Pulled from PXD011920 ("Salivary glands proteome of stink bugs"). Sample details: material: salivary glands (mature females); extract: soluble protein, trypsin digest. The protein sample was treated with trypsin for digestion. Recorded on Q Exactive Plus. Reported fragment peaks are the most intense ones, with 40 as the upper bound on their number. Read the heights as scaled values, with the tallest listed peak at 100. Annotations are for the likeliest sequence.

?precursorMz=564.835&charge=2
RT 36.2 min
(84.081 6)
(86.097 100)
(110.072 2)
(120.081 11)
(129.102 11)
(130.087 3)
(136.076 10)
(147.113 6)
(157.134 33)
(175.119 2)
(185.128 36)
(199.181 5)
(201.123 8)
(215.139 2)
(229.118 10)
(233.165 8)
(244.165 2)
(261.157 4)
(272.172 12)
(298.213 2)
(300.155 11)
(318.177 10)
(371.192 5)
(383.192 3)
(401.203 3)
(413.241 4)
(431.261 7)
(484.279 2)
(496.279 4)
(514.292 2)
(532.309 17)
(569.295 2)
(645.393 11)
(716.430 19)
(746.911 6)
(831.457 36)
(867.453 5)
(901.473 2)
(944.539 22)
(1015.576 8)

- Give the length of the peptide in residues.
  Its length is 11 residues.

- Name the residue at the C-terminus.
  Lysine, i.e. K.

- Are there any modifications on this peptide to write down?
  Nope.

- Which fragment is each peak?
  147.113 -> y1 +K, 261.157 -> y2 +N, 532.309 -> y5 +ALS, 645.393 -> y6 +L, 716.430 -> y7 +A, 831.457 -> y8 +D, 944.539 -> y9 +I, 1015.576 -> y10 +A, 185.128 -> b2 +LA, 298.213 -> b3 +I, 413.241 -> b4 +D, 484.279 -> b5 +A, 129.102 -> y1-H2O, 130.087 -> y1-NH3, 157.134 -> a2, 201.123 -> internal-LS, 229.118 -> internal-ID, 300.155 -> internal-AID, 371.192 -> internal-AIDA, 84.081 -> Imm-K-NH3, 86.097 -> Imm-L/I

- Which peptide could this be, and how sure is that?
  LAIDALALSNK (99%)